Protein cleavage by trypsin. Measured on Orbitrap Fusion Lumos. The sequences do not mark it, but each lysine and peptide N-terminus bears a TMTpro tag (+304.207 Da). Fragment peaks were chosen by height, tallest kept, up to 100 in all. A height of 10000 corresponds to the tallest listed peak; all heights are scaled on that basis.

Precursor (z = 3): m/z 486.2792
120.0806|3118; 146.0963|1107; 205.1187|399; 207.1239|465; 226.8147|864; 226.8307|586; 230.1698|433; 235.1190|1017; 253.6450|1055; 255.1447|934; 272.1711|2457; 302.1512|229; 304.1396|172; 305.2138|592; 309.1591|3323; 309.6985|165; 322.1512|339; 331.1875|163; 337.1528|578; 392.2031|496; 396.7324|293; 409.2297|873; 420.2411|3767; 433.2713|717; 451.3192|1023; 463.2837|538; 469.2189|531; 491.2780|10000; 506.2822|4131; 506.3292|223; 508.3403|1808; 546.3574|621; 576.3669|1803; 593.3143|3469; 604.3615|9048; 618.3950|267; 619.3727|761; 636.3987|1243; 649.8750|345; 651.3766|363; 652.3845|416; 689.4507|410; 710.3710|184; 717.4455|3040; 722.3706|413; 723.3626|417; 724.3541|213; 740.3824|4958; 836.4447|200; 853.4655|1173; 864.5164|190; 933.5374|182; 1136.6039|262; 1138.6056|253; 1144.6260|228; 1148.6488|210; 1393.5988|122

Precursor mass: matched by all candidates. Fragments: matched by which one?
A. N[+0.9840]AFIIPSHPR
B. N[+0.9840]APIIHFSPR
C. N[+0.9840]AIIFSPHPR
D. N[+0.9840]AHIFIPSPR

Choose C, N[+0.9840]AIIFSPHPR.

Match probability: 99%
Assigned peaks: 272.1711 = y2 | 409.2297 = y3 | 205.1187 = y3^2 | 506.2822 = y4 | 253.6450 = y4^2 | 593.3143 = y5 | 740.3824 = y6 | 853.4655 = y7 | 420.2411 = b1 | 491.2780 = b2 | 604.3615 = b3 | 717.4455 = b4 | 864.5164 = b5 | 255.1447 = y2-NH3 | 392.2031 = y3-NH3 | 722.3706 = y6-H2O | 723.3626 = y6-NH3 | 836.4447 = y7-NH3 | 933.5374 = b6-H2O | 463.2837 = a2 | 576.3669 = a3 | 689.4507 = a4 | 207.1239 = int. PH-CO | 235.1190 = int. PH | 304.1396 = int. SPH-H2O | 322.1512 = int. SPH | 469.2189 = int. FSPH | 120.0806 = imm F | 305.2138 = tag ion